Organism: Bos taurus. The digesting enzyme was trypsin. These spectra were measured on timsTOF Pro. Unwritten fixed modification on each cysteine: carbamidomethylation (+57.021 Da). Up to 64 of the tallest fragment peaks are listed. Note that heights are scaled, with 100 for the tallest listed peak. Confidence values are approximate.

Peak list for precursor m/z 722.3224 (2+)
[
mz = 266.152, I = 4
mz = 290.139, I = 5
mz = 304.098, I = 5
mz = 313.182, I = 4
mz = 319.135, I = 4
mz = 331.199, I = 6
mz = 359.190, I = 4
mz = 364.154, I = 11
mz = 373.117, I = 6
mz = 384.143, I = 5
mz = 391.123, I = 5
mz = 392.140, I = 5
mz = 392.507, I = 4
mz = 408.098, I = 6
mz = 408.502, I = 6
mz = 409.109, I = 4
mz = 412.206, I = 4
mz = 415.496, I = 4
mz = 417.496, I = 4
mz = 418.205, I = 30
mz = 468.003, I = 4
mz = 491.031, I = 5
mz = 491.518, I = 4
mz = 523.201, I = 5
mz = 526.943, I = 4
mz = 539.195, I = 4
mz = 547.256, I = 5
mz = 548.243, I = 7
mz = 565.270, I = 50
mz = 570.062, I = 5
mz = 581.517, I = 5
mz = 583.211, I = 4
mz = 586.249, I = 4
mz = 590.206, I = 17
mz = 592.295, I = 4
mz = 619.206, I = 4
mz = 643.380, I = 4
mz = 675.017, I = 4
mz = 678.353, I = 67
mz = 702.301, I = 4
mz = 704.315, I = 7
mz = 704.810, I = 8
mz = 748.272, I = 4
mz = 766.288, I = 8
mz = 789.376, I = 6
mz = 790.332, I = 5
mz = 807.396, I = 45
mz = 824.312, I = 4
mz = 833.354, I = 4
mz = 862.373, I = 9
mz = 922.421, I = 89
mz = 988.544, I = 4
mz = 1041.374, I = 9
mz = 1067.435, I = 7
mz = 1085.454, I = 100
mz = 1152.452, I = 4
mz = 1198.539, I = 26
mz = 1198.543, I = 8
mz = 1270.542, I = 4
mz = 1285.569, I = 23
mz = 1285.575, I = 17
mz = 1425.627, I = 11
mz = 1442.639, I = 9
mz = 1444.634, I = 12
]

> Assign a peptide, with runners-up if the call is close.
{"ASSIM(diox)DELFQDR": "90%"}

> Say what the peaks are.
1085.454 y(8), 922.421 y(7), 678.353 y(5), 565.270 y(4), 807.396 y(6), 418.205 y(3), 1285.575 y(10), 364.154 internal SIM(diox), 766.288 b(7), 1198.543 y(9), 1067.435 y(8)-H2O, 548.243 y(4)-NH3, 547.256 y(4)-H2O, 359.190 b(4), 748.272 b(7)-H2O

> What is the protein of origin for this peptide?
Clusterin (CLU, P17697), residues 177 to 188.